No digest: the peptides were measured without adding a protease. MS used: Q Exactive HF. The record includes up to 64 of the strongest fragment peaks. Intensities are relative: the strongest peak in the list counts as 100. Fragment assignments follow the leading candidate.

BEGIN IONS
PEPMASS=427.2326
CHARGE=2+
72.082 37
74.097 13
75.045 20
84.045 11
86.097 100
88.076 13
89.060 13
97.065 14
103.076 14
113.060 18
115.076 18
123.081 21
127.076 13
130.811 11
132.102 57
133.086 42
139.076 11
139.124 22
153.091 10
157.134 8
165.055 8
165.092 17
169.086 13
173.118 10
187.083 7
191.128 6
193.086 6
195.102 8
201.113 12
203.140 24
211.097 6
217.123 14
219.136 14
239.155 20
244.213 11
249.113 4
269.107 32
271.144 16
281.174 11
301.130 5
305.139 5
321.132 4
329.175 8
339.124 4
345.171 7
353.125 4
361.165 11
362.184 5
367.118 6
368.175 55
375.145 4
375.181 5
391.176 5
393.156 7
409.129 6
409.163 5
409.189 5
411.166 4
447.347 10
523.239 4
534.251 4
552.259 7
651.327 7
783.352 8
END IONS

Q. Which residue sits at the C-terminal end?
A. That is leucine or isoleucine (L/I).

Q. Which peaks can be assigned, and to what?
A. 86.097 imm L/I | 132.102 y1 | 368.175 b3 | 72.082 imm V | 269.107 b2 | 203.140 y2 | 552.259 b5 | 651.327 b6 | 534.251 b5-H2O

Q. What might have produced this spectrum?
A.
#1 MHVPSVAL	high, 98%

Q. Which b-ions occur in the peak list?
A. b2, b3, b5 and b6.